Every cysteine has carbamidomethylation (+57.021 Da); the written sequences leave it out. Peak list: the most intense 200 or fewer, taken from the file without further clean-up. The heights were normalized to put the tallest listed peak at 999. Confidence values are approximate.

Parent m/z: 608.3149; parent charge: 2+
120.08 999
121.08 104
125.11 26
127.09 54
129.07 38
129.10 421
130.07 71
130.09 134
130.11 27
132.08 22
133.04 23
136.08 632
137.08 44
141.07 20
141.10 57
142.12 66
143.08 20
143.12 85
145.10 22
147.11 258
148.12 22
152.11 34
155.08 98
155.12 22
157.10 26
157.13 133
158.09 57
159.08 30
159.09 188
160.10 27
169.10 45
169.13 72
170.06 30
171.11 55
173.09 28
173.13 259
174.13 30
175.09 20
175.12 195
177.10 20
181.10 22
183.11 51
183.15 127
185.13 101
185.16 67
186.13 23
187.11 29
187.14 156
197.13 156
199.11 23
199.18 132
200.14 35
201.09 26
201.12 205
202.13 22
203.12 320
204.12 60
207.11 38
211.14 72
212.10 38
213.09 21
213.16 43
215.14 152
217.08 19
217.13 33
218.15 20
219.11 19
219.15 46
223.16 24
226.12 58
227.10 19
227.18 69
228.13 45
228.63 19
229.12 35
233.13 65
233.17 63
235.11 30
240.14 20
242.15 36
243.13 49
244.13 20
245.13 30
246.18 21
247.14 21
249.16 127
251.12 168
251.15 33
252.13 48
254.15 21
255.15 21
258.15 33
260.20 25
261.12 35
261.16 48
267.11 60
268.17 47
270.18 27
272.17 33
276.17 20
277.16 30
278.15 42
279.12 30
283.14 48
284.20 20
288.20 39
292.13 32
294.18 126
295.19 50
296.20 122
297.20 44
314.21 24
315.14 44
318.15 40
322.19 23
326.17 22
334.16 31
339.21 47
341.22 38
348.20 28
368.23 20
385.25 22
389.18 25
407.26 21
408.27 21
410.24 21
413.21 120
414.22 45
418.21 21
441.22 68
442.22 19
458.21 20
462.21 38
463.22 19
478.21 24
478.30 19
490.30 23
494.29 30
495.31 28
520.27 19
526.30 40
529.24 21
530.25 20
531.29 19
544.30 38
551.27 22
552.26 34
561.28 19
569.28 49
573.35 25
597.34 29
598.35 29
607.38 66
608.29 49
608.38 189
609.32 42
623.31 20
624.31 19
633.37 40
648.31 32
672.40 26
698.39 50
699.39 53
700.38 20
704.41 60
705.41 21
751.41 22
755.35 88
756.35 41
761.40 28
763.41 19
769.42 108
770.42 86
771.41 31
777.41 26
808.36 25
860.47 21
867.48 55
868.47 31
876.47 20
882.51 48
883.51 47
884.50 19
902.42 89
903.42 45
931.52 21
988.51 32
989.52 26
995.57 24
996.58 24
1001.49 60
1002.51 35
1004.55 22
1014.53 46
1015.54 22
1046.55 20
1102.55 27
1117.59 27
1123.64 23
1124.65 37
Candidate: LTVFWQYMK (very high, 99%)
Modified residues: none
Molecular formula: C60H86N12O13S
Calculated mass: 1214.6158 Da
Error: -0.5 ppm
Intensity explained: 35%
Bonds covered: 8 of 8
From protein: ATP binding cassette subfamily C member 3 (ABCC3, F1NM51)
Position in protein: 958-966
Measured neutral mass: 1214.615 Da
Order not fixed by the main ion series: none
Ion assignments:
imm. F: 120.08
imm. F 13C: 121.08
y1-H2O: 129.10
y1-NH3: 130.09
y1-H2O 13C: 130.11
imm. Y: 136.08
imm. Y 13C: 137.08
y1: 147.11
y1 13C: 148.12
imm. W: 159.09
imm. W 13C: 160.10
a2: 187.14
b2-H2O: 197.13
b2: 215.14
y2-NH3: 261.12
y2: 278.15
b3-H2O: 296.20
b3-H2O 13C: 297.20
b3: 314.21
y3: 441.22
y3 13C: 442.22
int FWQ: 462.21
int FWQ 13C: 463.22
int WQY: 478.21
int VFWQ: 561.28
y4: 569.28
y5: 755.35
y5 13C: 756.35
y6: 902.42
y6 13C: 903.42
y7: 1001.49
y8: 1102.55

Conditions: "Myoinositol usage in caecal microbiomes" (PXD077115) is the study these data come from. The sample analysed here came from Gallus gallus. The sample: material: enrichment culture cell pellet from caecal digesta; treatment: 13C-labelled myo-inositol, 1 mM; dose: 1 mM; time: 8 hour incubation; medium: anaerobic minimal medium, 39 °C. Enzyme: trypsin. Instrument: Q Exactive HF (fragmentation by HCD).